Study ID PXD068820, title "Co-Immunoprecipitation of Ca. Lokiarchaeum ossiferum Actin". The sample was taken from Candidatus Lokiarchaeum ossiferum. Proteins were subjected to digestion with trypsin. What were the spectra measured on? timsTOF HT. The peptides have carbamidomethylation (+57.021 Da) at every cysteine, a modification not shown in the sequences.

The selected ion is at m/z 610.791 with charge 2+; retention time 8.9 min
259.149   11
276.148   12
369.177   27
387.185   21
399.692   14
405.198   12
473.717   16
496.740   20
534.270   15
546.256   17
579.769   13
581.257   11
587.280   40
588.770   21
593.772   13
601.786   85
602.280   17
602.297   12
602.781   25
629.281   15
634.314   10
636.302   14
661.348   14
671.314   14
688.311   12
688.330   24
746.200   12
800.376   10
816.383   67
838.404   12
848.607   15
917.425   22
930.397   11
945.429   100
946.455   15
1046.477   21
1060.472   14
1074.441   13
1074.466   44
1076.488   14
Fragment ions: 405.20 -> y3 +EEK | 634.31 -> y5 +TQ | 587.28 -> b5 | 688.33 -> b6 +T | 816.38 -> b7 +Q | 945.43 -> b8 +E | 1074.47 -> b9 +E | 387.19 -> y3-H2O | 917.43 -> y8-H2O | 1046.48 -> y9-H2O | 399.69 -> b7-H2O 2+ | 601.79 -> p-H2O 2+ | 602.28 -> p-NH3 2+
Interpretation: REATETQEEK
Chance of being right: 0.99
Modifications: none
Elemental formula: C48H81N15O22
Matched intensity: 55%
Backbone bonds with an ion: 5 of 9
Species: Candidatus Lokiarchaeum
Neutral mass: 1219.567 Da